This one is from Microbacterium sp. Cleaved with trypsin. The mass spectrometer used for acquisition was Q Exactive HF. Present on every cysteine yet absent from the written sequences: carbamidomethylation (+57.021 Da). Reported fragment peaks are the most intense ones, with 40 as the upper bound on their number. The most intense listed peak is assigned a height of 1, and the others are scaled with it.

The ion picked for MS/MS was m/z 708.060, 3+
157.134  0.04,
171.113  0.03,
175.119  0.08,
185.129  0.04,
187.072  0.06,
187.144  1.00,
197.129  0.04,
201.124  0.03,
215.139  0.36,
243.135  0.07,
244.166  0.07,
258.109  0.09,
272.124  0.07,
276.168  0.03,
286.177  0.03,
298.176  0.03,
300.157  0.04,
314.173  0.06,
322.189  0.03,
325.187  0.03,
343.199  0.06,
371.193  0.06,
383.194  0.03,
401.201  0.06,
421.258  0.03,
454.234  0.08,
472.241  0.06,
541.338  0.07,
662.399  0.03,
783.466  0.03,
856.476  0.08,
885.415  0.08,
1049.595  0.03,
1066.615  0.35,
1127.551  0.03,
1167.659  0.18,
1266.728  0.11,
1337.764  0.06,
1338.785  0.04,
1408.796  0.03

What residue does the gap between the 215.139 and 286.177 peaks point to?
It works out to 71.038, which fits alanine (A) (residue mass 71.037).

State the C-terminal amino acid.
Arginine [R].

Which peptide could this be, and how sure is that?
TLADAIEAAVTPLGHLQVFR
Confidence: high, 99%

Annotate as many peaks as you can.
157.134 (int. LA-CO), 171.113 (int. AV), 175.119 (y(1)), 185.129 (int. LA), 187.072 (int. AD), 187.144 (a(2)), 197.129 (b(2)-H2O), 201.124 (int. VT), 215.139 (b(2)), 243.135 (int. IE), 258.109 (int. ADA), 272.124 (int. EAA), 286.177 (b(3)), 298.176 (int. VTP), 300.157 (int. LAD), 314.173 (int. AIE), 322.189 (y(2)), 343.199 (int. AAVT), 371.193 (int. LADA), 383.194 (b(4)-H2O), 401.201 (b(4)), 421.258 (y(3)), 454.234 (b(5)-H2O), 472.241 (b(5)), 662.399 (y(5)), 856.476 (y(7)), 1049.595 (y(9)-NH3), 1066.615 (y(9)), 1167.659 (y(10)), 1266.728 (y(11)), 1337.764 (y(12)), 1408.796 (y(13))